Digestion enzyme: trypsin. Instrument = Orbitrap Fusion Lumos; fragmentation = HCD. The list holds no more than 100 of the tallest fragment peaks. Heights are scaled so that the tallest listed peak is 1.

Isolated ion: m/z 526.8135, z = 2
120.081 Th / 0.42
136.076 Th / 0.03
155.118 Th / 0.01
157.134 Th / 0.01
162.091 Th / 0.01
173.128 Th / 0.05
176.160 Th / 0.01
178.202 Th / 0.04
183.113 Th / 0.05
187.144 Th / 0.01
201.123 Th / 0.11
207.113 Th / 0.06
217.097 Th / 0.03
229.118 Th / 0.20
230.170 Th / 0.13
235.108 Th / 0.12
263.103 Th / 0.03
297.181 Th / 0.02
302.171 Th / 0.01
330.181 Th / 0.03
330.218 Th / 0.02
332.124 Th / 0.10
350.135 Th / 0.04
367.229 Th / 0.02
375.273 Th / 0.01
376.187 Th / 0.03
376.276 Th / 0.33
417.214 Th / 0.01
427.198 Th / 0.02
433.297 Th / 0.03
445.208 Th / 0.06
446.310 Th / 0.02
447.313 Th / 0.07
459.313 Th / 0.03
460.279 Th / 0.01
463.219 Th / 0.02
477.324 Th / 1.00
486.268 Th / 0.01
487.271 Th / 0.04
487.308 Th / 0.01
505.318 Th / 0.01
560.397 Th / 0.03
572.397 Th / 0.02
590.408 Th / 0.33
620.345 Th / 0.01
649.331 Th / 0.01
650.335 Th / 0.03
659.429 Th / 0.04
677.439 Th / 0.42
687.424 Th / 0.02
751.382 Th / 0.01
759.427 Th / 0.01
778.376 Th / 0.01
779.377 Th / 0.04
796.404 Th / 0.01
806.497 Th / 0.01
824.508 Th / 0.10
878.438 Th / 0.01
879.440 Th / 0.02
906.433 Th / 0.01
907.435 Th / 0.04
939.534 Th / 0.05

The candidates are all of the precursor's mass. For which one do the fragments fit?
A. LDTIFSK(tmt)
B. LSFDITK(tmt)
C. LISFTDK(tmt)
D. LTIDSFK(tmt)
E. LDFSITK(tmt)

Chosen: E (LDFSITK(tmt)).

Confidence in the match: 99%
Peaks accounted for:
376.276 → y1
477.324 → y2
590.408 → y3
677.439 → y4
824.508 → y5
939.534 → y6
229.118 → b2
376.187 → b3
463.219 → b4
459.313 → y2-H2O
572.397 → y3-H2O
659.429 → y4-H2O
330.218 → y4-H2O^2
806.497 → y5-H2O
445.208 → b4-H2O
201.123 → a2
207.113 → internal FS-CO
217.097 → internal FS-H2O
235.108 → internal FS
263.103 → internal DF
302.171 → internal SIT
332.124 → internal DFS-H2O
350.135 → internal DFS
120.081 → imm(F)
230.170 → whole tag